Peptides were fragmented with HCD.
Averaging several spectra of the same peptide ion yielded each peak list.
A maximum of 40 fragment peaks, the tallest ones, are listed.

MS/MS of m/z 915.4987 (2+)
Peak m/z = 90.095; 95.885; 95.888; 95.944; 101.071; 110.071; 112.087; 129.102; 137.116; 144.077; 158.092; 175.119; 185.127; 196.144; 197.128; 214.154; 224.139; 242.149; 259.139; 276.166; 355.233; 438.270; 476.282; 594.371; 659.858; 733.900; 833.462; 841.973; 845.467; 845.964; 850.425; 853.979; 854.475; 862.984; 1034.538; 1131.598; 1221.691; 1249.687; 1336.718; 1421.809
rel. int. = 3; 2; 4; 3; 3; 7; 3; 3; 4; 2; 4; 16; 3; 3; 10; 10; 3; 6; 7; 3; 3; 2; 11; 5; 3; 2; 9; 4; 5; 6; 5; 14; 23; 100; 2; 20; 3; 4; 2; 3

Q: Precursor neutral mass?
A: Computed: 1828.983 Da. Method: (m/z − 1.00728) × 2.

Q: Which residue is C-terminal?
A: Residue: arginine (R).

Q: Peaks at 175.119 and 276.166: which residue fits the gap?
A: The observed gap, 101.047, agrees with the residue mass of threonine (T), 101.048.

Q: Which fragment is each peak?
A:
- y1, 175.119
- y2, 276.166
- y4, 476.282
- y8, 850.425
- y10, 1034.538
- y11, 1131.598
- b2, 242.149
- b3, 355.233
- y1-NH3, 158.092
- y2-NH3, 259.139
- b2-H2O, 224.139
- a1, 101.071
- a2, 214.154
- imm R-NH3, 112.087

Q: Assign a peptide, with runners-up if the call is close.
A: QLLM(+57.02)RPAISASESITR (confidence 0.99)